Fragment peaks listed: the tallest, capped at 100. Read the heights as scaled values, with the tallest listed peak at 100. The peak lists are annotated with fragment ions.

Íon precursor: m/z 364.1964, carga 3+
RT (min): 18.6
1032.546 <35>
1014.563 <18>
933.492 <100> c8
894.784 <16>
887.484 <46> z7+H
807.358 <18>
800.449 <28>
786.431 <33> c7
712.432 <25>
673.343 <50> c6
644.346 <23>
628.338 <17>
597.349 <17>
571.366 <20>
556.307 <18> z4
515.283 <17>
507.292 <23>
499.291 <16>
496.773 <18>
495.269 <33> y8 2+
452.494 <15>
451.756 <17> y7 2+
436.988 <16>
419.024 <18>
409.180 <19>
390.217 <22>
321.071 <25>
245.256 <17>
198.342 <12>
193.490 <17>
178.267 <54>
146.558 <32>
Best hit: TSSRSHIFR (confidence 99%)
Elemental formula: C46H75N17O14 | Precursor mass error: -0.5 ppm | Cleavages seen: 6 of 8 | Protein match: E3 ubiquitin-protein ligase MARCHF7 (MARCHF7, Q9H992) | Protein positions: 417-425 | Order taken from the database: S3-S5

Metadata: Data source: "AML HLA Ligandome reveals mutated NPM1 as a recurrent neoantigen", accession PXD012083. Source organism: Homo sapiens. Experimental condition: clinical group: acute myeloid leukemia; extract: HLA-bound peptides (immunoprecipitation). Proteolytic digestion was not part of the sample preparation. The spectra were recorded with EThcD fragmentation.